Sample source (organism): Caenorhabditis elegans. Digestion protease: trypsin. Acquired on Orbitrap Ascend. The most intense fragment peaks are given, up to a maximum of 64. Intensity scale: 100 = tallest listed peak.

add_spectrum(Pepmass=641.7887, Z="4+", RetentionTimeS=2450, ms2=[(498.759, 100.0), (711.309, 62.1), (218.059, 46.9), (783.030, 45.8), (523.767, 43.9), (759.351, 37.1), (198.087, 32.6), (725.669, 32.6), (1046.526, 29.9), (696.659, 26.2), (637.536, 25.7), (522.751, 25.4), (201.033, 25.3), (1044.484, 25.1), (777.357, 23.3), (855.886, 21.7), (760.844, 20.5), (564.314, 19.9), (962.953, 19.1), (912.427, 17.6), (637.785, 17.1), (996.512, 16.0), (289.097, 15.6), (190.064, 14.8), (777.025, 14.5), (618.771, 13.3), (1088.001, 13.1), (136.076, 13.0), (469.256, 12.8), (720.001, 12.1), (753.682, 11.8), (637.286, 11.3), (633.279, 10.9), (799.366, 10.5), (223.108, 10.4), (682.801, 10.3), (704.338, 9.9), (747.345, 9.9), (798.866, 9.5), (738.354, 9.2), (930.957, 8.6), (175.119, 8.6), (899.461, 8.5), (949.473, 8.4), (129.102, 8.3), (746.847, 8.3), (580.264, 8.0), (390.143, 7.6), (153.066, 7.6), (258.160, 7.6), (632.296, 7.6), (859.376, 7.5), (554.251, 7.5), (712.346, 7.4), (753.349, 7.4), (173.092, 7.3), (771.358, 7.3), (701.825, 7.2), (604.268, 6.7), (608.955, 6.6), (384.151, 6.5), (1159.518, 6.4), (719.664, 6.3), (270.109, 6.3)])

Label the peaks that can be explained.
175.119 -> y1, 469.256 -> y3, 712.346 -> y5, 859.376 -> y6, 1044.484 -> y8, 522.751 -> y8(2+), 1159.518 -> y9, 580.264 -> y9(2+), 701.825 -> y12(2+), 798.866 -> y14(2+), 855.886 -> y15(2+), 912.427 -> y16(2+), 962.953 -> y17(2+), 696.659 -> y18(3+), 1088.001 -> y19(2+), 725.669 -> y19(3+), 759.351 -> y20(3+), 783.030 -> y21(3+), 218.059 -> b2, 289.097 -> b3, 390.143 -> b4, 930.957 -> y17-CH4SO(2+), 190.064 -> a2, 637.286 -> parent-H2O(4+), 637.536 -> parent-NH3(4+), 173.092 -> internal AT, 136.076 -> immonium Y, 637.785 -> parent-NH3(4+)+i, 799.366 -> y14(2+)+i

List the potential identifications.
GC[Carbamidomethyl]ATSYTLNGHAATN[Deamidated]GKM[Oxidation]QDFFR
Confidence: 99%
Close rivals: none in contention

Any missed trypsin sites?
After K17; 1 in total.

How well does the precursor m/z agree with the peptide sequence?
That is an error of +1.4 ppm, since the calculated m/z is 641.7878.

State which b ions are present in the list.
b2, b3 and b4.